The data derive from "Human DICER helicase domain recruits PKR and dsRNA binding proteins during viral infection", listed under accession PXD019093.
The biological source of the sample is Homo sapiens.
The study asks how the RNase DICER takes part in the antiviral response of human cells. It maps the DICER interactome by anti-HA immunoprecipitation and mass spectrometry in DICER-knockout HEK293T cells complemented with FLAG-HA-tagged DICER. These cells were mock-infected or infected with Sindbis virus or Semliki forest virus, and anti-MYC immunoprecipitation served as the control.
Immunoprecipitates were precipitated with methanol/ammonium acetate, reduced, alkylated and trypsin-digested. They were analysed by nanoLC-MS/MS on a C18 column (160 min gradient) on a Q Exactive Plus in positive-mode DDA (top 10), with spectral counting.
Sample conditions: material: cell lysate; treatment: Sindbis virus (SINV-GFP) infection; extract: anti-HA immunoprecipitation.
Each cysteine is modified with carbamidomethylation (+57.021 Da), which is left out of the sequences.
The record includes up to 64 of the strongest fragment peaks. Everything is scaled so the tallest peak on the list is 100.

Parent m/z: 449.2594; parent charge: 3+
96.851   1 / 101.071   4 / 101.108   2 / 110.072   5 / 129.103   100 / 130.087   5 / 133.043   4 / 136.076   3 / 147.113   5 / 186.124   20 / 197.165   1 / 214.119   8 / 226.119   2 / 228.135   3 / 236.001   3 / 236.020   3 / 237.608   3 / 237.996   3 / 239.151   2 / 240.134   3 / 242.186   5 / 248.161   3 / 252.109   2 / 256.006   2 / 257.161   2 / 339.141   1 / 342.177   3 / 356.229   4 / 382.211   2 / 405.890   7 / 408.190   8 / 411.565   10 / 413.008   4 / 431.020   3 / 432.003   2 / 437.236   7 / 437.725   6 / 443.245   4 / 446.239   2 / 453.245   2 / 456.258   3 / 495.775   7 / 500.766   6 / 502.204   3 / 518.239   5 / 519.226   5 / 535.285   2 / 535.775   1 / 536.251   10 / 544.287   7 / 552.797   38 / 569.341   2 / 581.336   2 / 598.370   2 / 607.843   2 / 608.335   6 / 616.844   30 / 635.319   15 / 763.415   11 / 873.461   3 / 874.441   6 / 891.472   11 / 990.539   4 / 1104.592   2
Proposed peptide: IKNVQKVQCTK
Est. probability: 0.99
Mods: only the fixed ones
Chemical formula: C57H104N18O17S
Calculated mass: 1344.7548 Da
Matched intensity: 83%
Observed mass: 1344.756 Da
Order not fixed by the main ion series: none
Peak assignments:
147.113: y1
248.161: y2
408.190: y3
536.251: y4
635.319: y5
763.415: y6
382.211: y6^2+
891.472: y7
446.239: y7^2+
990.539: y8
495.775: y8^2+
1104.592: y9
552.797: y9^2+
616.844: y10^2+
411.565: y10^3+
242.186: b2
356.229: b3
129.103: y1-18
130.087: y1-17
518.239: y4-18
519.226: y4-17
873.461: y7-18
874.441: y7-17
437.236: y7-18^2+
437.725: y7-17^2+
544.287: y9-17^2+
607.843: y10-18^2+
608.335: y10-17^2+
186.124: int(NV-28)
214.119: int(NV)
228.135: int(VQ)
257.161: int(QK)
342.177: int(NVQ)
101.071: Q immonium
101.108: K immonium
133.043: C(cam) immonium